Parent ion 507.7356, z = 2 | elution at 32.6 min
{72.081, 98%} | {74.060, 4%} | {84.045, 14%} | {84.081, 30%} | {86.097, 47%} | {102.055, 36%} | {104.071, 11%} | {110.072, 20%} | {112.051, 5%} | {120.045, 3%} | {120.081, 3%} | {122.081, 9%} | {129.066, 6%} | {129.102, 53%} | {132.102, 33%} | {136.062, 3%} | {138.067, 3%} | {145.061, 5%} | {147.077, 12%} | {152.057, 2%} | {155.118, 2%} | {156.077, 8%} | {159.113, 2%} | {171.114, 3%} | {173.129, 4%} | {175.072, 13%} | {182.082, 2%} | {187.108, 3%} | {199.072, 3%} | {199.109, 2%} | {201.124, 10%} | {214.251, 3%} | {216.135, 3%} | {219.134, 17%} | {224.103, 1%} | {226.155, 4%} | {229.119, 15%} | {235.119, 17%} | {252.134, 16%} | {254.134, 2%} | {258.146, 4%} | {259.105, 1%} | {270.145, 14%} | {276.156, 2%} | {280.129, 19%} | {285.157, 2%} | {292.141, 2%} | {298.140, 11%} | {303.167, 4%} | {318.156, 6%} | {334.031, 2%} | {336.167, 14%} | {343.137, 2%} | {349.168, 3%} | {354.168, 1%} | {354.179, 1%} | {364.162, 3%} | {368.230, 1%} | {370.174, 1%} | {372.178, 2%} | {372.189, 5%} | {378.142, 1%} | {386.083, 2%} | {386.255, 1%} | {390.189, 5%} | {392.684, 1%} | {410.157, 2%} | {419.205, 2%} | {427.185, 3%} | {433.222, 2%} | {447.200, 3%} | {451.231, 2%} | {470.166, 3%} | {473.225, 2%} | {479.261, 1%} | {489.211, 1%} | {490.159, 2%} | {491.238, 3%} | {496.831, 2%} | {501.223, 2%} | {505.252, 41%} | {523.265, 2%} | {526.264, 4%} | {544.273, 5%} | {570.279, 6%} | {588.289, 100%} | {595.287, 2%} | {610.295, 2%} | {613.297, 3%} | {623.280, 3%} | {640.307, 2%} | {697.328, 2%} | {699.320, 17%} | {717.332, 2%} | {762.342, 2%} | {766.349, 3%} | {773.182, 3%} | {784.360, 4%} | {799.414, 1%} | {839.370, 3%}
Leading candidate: (-17.03)-QSVEPTHPH
Match confidence: confident
PTMs: cyclisation to pyroglutamate on the N-terminus; Formula: C44H63N13O15; Theoretical neutral mass: 1013.4567 Da; Matched intensity: 47%; From protein: Serine/threonine-protein kinase RIO3 (RIOK3, O14730); Position in protein: 426-434; Order not fixed by the main ion series: Q1-S2
Peak labels:
  72.08 V immonium
  74.06 T immonium
  84.05 a1+
  102.06 E immonium
  110.07 H immonium
  138.07 y1-H2O+
  156.08 y1+
  199.07 b2+
  235.12 y2-H2O+
  270.15 a3+
  280.13 b3-H2O+
  298.14 b3+
  318.16 internal PTH-H2O
  336.17 internal PTH
  372.18 y3-H2O+
  390.19 y3+
  410.16 b4-NH3+
  427.19 b4+
  433.22 internal PTHP
  473.23 y4-H2O+
  491.24 y4+
  570.28 y5-H2O+
  588.29 y5+
  699.32 y6-H2O+
  717.33 y6+
  762.34 b7+

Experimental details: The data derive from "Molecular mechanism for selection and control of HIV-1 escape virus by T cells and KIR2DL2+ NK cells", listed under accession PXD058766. The study's record names Homo sapiens and Human immunodeficiency virus 1. Sample details: strain: CD4.221-C*12:02; material: B lymphoblastoid cells; treatment: HIV-1 NL4-3 PolV472A infection; genotype: virus Pol V472A mutant; time: 3 days post infection; extract: HLA class I peptides (W6/32 immunoprecipitation); fraction: odd fraction pool. The peptides under study were measured in the absence of a protease digestion step. The data come from Q Exactive HF.